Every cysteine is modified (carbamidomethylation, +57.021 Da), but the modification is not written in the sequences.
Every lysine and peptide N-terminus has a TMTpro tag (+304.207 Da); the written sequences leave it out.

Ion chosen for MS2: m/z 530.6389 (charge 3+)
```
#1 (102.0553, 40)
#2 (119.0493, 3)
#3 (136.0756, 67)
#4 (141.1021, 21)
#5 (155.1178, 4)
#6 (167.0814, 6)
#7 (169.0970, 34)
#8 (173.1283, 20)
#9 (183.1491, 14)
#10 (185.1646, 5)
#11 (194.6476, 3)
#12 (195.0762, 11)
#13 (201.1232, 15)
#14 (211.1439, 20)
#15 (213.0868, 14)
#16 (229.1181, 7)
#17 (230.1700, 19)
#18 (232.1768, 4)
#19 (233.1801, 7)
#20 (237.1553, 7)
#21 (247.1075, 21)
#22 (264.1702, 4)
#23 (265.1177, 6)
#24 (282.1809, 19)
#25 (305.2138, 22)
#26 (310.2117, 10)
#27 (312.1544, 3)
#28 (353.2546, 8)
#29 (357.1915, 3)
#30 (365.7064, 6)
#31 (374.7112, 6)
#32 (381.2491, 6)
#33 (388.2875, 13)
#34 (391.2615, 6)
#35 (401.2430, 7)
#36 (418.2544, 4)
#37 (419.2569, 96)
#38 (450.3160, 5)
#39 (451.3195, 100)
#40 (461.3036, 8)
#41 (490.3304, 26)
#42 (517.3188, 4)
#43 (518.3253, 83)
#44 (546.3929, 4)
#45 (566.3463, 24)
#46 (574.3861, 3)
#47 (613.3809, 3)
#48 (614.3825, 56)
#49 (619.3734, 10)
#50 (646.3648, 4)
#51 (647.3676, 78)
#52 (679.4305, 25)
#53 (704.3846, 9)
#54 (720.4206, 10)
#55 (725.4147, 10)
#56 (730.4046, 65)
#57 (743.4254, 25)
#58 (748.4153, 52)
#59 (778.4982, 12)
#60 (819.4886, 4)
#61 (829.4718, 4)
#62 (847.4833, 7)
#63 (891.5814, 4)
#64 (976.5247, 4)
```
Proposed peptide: NVETVEYK (confident)
Modifications: only the fixed ones; Theoretical neutral mass: 1588.8958 Da; Bond coverage: 7 of 7; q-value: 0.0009; Neutral mass: 1588.895 Da; Termini: one end was not made by the enzyme; Order taken from the database: none
What each peak is: 451.32 (y1), 614.38 (y2), 743.43 (y3), 419.26 (b1), 518.33 (b2), 647.37 (b3), 748.42 (b4), 847.48 (b5), 976.52 (b6), 725.41 (y3-H2O), 730.40 (b4-H2O), 829.47 (b5-H2O), 391.26 (a1), 490.33 (a2), 619.37 (a3), 720.42 (a4), 819.49 (a5), 173.13 (int TV-CO), 201.12 (int TV), 229.12 (int VE), 102.06 (imm(E)), 136.08 (imm(Y)), 305.21 (cleaved tag)

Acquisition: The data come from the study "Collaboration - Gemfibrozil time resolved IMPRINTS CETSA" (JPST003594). The sample derives from Homo sapiens. Experimental condition: strain: PC3; fraction: 7. Proteolysis was carried out with trypsin. MS/MS on Q Exactive, fragmentation by HCD.